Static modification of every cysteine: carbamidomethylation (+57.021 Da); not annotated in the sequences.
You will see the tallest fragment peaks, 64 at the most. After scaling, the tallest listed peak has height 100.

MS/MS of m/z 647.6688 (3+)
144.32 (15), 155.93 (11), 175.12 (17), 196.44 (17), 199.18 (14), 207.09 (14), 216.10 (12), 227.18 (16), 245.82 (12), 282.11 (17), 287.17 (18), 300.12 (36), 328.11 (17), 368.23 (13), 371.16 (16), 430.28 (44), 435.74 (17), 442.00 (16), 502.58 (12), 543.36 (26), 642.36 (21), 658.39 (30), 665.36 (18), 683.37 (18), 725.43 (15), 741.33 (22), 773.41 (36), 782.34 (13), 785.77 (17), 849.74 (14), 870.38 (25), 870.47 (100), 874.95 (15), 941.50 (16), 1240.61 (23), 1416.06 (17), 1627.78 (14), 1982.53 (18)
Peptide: GTGVVTSVPSDAPDDIAALR [highly likely, 90%]
Formula: C82H137N23O31; Calculated monoisotopic mass: 1939.9851 Da; Precursor mass error: -0.3 ppm; Share of listed intensity explained: 54%; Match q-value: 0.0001; Taxon: Sparus aurata; Precursor neutral mass: 1939.985 Da
Ions assigned:
175.12: y1
216.10: b3
282.11: internal-PSD-H2O
300.12: internal-PSD
328.11: internal-PDD
371.16: internal-PSDA
430.28: y4
435.74: y8(2+)
543.36: y5
658.39: y6
683.37: b8-H2O
773.41: y7
870.47: y8
941.50: y9
1240.61: y12

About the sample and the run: Material from Sparus aurata was analysed. Sample conditions: material: skin mucus; treatment: hypoxia. The digestion used trypsin. Spectra from Q Exactive.